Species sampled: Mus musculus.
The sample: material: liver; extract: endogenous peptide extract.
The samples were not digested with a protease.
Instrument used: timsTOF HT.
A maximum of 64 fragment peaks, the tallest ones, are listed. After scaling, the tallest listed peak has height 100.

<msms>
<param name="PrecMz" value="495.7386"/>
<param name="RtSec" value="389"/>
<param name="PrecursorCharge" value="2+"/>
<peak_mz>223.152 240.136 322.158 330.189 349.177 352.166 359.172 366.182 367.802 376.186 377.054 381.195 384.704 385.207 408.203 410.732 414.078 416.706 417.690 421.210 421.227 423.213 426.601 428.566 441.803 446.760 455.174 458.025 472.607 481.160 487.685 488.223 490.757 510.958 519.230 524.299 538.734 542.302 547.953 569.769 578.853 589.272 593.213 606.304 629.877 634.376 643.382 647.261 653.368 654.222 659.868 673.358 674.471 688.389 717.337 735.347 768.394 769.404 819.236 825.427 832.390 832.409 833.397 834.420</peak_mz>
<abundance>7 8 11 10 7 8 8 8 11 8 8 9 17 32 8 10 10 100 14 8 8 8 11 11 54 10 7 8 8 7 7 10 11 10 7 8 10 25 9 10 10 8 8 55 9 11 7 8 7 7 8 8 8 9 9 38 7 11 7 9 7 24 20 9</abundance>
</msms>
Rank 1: SAPENAVRM[Oxidation], probability 0.99
PTMs: oxidation on M9; Molecular formula: C39H67N13O15S; Monoisotopic mass: 989.4600 Da; Explained intensity: 32%; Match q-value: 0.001; Measured neutral mass: 989.463 Da
What each peak is: {"y2": 322.158, "y6-H2O 2+": 359.172, "y7-CH4SO 2+": 384.704, "y7 2+": 416.706, "y3": 421.227, "y5-NH3": 589.272, "y5": 606.304, "y6-H2O": 717.337, "y6": 735.347, "b8": 825.427, "y7": 832.390}